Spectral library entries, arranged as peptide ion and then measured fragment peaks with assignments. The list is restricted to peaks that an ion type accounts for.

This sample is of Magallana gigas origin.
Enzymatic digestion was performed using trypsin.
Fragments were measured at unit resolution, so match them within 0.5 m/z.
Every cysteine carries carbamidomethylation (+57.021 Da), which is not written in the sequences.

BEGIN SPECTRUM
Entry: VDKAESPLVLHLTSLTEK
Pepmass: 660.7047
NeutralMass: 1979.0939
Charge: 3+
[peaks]
peak(577.43, 145) <y5>
peak(589.48, 718) <y16 3+>
peak(595.50, 251) <b11 2+>
peak(627.79, 326) <y11 2+ or y17 3+>
peak(652.03, 753) <b12 2+>
peak(678.40, 213) <y6>
peak(719.59, 221) <y13 2+>
peak(783.83, 299) <y14 2+>
peak(791.50, 226) <y7>
peak(792.55, 125) <y7 iso1>
peak(819.69, 999) <y15 2+>
peak(928.49, 191) <y8>
END SPECTRUM
Certainty: confident

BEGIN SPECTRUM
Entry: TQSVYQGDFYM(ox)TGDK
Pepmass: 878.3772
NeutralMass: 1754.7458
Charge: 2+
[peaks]
peak(299.21, 68) <b3-H2O>
peak(398.26, 190) <b4-H2O>
peak(416.28, 62) <b4>
peak(420.27, 115) <y4>
peak(561.28, 132) <b5-H2O>
peak(567.33, 142) <y5>
peak(579.21, 85) <b5>
peak(671.12, 183) <y11 2+>
peak(689.35, 150) <b6-H2O>
peak(690.49, 73) <b6-H2O iso1>
peak(707.50, 68) <b6>
peak(730.38, 207) <y6>
peak(731.40, 64) <y6 iso1>
peak(747.42, 70) <b7-NH3>
peak(763.84, 152) <y13 2+>
peak(764.46, 99) <b7>
peak(869.25, 407) <p-H2O 2+>
peak(992.31, 227) <y8>
peak(1026.40, 63) <b9>
peak(1049.41, 999) <y9>
peak(1050.39, 410) <y9 iso1>
peak(1160.53, 138) <y10-NH3>
peak(1161.47, 91) <y10-NH3 iso1>
peak(1177.46, 412) <y10>
peak(1178.49, 241) <y10 iso1>
peak(1189.47, 111) <b10>
peak(1318.52, 64) <b11-H2O>
peak(1340.58, 881) <y11>
peak(1341.51, 509) <y11 iso1>
peak(1439.64, 132) <y12>
peak(1440.75, 91) <y12 iso1>
peak(1526.65, 453) <y13>
peak(1527.66, 285) <y13 iso1>
peak(1609.56, 69) <b14>
END SPECTRUM
Certainty: confident

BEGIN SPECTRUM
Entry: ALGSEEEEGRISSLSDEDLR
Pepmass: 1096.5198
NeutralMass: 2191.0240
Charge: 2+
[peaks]
peak(403.29, 96) <y3>
peak(532.33, 332) <y4>
peak(533.21, 112) <y4 iso1>
peak(647.42, 60) <y5>
peak(674.55, 164) <y12 2+>
peak(739.18, 223) <y13 2+>
peak(803.54, 99) <y14 2+>
peak(847.49, 58) <y7>
peak(868.19, 281) <y15 2+>
peak(934.61, 87) <y8>
peak(1004.67, 255) <y18 2+>
peak(1021.53, 237) <y9>
peak(1022.47, 122) <y9 iso1>
peak(1058.51, 110) <b10>
peak(1087.72, 616) <p-H2O 2+>
peak(1134.65, 221) <y10>
peak(1171.58, 79) <b11>
peak(1172.57, 57) <b11 iso1>
peak(1258.73, 80) <b12>
peak(1330.58, 96) <y12-NH3>
peak(1331.70, 69) <y12-NH3 iso1>
peak(1347.79, 81) <y12>
peak(1348.90, 76) <y12 iso1>
peak(1459.81, 98) <y13-NH3>
peak(1476.81, 65) <y13>
peak(1643.82, 56) <b16-NH3>
peak(1660.85, 999) <b16>
peak(1661.86, 672) <b16 iso1>
peak(1790.04, 112) <b17>
END SPECTRUM
Certainty: confident

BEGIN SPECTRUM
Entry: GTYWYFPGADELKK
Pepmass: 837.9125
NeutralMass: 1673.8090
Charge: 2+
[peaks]
peak(508.31, 95) <b4>
peak(517.36, 62) <y4>
peak(632.38, 60) <y5>
peak(643.41, 77) <a5>
peak(653.36, 115) <b5-H2O>
peak(671.38, 127) <b5>
peak(677.55, 213) <y11 2+>
peak(759.13, 193) <y12 2+>
peak(760.39, 98) <y7>
peak(790.38, 77) <a6>
peak(800.38, 277) <b6-H2O>
peak(801.44, 110) <b6-H2O iso1>
peak(818.43, 164) <b6>
peak(829.09, 399) <p-H2O 2+>
peak(857.54, 999) <y8>
peak(858.53, 402) <y8 iso1>
peak(1004.55, 564) <y9>
peak(1005.55, 375) <y9 iso1>
peak(1167.65, 401) <y10>
peak(1168.63, 290) <y10 iso1>
peak(1353.74, 63) <y11>
END SPECTRUM
Certainty: confident